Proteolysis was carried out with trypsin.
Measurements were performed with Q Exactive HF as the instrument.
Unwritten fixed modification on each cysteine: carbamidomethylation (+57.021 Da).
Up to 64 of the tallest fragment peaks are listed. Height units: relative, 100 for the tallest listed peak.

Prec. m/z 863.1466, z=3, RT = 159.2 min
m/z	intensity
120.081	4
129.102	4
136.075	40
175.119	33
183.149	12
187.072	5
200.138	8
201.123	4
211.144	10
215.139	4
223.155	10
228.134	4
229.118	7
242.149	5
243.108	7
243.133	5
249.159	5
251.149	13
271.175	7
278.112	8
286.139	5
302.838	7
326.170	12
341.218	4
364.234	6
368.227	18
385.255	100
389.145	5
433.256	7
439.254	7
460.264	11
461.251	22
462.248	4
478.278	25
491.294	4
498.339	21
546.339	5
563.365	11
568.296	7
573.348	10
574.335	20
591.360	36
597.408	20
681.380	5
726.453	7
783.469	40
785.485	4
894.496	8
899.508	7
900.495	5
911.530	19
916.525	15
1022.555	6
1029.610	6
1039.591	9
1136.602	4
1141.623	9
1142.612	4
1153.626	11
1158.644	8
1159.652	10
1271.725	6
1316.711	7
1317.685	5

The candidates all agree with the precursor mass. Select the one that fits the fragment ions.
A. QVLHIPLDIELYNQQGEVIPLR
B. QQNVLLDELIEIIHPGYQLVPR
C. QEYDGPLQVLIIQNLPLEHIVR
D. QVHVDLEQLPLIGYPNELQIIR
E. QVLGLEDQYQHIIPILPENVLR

Candidate A, QVLHIPLDIELYNQQGEVIPLR.

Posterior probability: 99%
Matched peaks: 136.075 is imm Y, 175.119 is y1, 183.149 is IP-CO internal, 187.072 is GE internal, 200.138 is a2, 201.123 is LD-CO internal, 211.144 is IP internal, 215.139 is IE-CO internal, 223.155 is LH-CO internal, 228.134 is b2, 229.118 is LD internal, 243.108 is NQ internal, 243.133 is IE internal, 251.149 is LH internal, 271.175 is y2-NH3, 278.112 is YN internal, 286.139 is GEV internal, 326.170 is PLD internal, 341.218 is b3, 364.234 is LHI internal, 368.227 is y3-NH3, 385.255 is y3, 439.254 is IPLD internal, 460.264 is b4-H2O, 461.251 is b4-NH3, 478.278 is b4, 498.339 is y4, 563.365 is a5, 568.296 is PLDIE internal, 573.348 is b5-H2O, 574.335 is b5-NH3, 591.360 is b5, 597.408 is y5, 681.380 is PLDIEL internal, 726.453 is y6, 783.469 is y7, 894.496 is y8-NH3, 899.508 is b8-NH3, 911.530 is y8, 916.525 is b8, 1022.555 is y9-NH3, 1029.610 is b9, 1039.591 is y9, 1136.602 is y10-NH3, 1141.623 is b10-NH3, 1153.626 is y10, 1158.644 is b10, 1159.652 is b10 13C, 1271.725 is b11